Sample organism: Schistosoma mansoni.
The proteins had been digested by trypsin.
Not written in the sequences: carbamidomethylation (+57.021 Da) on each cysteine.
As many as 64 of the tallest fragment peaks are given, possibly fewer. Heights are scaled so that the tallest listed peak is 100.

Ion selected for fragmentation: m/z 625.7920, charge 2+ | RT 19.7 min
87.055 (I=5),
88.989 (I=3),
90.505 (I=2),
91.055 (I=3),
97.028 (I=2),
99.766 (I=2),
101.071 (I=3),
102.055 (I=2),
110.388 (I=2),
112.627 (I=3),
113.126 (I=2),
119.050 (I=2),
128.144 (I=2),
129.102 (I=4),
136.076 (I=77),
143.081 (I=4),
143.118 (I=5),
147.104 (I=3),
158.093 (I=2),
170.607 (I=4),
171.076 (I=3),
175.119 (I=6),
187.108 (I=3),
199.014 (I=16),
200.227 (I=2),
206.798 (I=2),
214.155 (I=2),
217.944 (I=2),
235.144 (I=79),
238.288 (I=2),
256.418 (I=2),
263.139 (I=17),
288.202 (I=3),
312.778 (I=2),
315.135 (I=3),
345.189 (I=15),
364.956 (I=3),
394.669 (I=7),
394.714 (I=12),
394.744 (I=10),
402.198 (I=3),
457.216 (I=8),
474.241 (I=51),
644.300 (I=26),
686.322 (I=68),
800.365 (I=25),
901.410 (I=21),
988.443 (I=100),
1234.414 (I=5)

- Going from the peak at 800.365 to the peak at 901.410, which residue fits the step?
  Gap: 101.045 | Match: threonine (T) | Residue mass: 101.048

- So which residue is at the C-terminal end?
  That is arginine (R).

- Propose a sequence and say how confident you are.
  - YVSTNPDQGNR: 99%

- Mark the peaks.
  175.119 y1, 474.241 y4, 686.322 y6, 800.365 y7, 901.410 y8, 988.443 y9, 263.139 b2, 158.093 y1-NH3, 457.216 y4-NH3, 644.300 b6-H2O, 235.144 a2, 187.108 VS internal, 402.198 VSTN internal, 87.055 immonium N, 101.071 immonium Q, 136.076 immonium Y

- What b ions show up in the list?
  b2.

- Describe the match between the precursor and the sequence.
  Calculation gives m/z 625.7916, hence an error of +0.6 ppm.

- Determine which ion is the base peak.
  Ion y9 is the peak at m/z 988.443: the last 9 residues (STNPDQGNR), charge 1+.